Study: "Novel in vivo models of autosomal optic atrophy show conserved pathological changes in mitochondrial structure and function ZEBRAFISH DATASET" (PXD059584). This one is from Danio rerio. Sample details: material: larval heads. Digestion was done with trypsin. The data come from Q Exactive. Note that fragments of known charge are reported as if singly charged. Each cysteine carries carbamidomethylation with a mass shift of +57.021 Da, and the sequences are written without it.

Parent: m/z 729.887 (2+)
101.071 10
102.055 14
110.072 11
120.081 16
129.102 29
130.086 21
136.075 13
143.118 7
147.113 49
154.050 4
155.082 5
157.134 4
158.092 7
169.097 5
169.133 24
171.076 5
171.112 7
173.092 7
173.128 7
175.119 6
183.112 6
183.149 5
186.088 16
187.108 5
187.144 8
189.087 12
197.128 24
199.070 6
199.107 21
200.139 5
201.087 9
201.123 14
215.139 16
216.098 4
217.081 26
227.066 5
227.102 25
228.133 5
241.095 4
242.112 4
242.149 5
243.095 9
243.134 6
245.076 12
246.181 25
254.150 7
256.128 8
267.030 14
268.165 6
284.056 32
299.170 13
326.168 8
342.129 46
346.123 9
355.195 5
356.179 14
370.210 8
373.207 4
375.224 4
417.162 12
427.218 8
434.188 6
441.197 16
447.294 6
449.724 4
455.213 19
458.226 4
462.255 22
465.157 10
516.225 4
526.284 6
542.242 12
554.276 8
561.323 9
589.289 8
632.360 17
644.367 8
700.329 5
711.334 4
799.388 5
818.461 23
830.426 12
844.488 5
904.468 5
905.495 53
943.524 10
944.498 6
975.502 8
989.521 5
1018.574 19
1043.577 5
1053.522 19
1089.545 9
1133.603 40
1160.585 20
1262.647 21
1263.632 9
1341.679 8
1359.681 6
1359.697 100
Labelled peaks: 1359.697: y13; 905.495: y9; 147.113: y1; 342.129: internal PED; 1133.603: y11; 129.102: y1-H2O; 246.181: y2; 169.133: a2; 197.128: b2; 818.461: y8; 462.255: y4; 130.086: y1-NH3; 1262.647: y12; 1018.574: y10; 455.213: internal PEDL; 632.360: y6; 441.197: b4; 102.055: Imm-E; 542.242: internal PEDLS; 561.323: y5; 326.168: b3; 554.276: b5; 1341.679: y13-H2O; 526.284: a5; 375.224: y3
Ranking:
1) VPEDLSSVAVSEVK (near certain)
Modifications: none | Formula: C63H107N15O24 | Calculated monoisotopic mass: 1457.7613 Da | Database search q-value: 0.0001 | Protein: Uncharacterized protein prr36b (prr36b, A0AC58J0A9) | Location: 442-455 | Protein's organism: Danio rerio | Order not fixed by the main ion series: S7-V8